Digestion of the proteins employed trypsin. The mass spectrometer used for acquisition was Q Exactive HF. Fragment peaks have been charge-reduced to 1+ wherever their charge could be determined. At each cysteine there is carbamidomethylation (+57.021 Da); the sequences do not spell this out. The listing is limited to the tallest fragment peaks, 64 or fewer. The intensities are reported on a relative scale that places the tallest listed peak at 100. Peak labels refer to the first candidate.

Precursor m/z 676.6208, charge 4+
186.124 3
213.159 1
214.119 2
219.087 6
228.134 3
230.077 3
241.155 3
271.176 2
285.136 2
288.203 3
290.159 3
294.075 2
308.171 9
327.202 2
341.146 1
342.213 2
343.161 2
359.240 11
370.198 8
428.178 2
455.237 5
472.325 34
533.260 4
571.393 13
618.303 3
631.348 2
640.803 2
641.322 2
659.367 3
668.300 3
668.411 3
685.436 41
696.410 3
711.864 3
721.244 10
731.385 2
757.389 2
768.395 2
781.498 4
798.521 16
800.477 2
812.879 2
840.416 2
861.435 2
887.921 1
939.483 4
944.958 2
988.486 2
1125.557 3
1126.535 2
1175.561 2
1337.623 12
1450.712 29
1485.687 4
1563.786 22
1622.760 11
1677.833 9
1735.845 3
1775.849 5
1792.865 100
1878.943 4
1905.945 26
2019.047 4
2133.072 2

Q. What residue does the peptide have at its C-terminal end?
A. R, that is, arginine.

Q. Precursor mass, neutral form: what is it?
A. 2702.454 Da, obtained as 4 × (m/z − 1.00728).

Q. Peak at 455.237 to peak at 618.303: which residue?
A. Measured gap 163.066 versus residue mass 163.063: a match to tyrosine (Y).

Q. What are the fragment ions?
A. 1792.865 b15, 685.436 y6, 472.325 y4, 1450.712 b12, 1905.945 b16, 1563.786 b13, 798.521 y7, 571.393 y5, 1337.623 b11, 359.240 y3, 1677.833 b14, 308.171 b3, 455.237 b4, 1775.849 b15-NH3, 2019.047 b17, 781.498 y7-NH3, 186.124 internal-NV-CO, 288.203 y2, 228.134 internal-IN, 1125.557 b9, 668.411 y6-NH3, 618.303 b5, 230.077 internal-ND, 290.159 b3-H2O, 2133.072 b18, 988.486 b8, 285.136 internal-HF, 214.119 internal-NV, 271.176 y2-NH3, 731.385 b6, 327.202 internal-LNV, 343.161 internal-IND, 944.958 b16-NH3 2+, 342.213 y3-NH3, 887.921 b15-H2O 2+, 213.159 internal-VL

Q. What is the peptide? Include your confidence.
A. AVHFYLQEHPDIINDLLNVLALR
Match confidence: 99%

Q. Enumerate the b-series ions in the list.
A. b3, b4, b5, b6, b8, b9, b11, b12, b13, b14, b15, b16, b17 and b18.

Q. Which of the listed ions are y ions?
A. y2, y3, y4, y5, y6 and y7.

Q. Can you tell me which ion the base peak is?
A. The ion b15 gives the peak at m/z 1792.865; it corresponds to the first 15 residues (AVHFYLQEHPDIIND), charge 1+.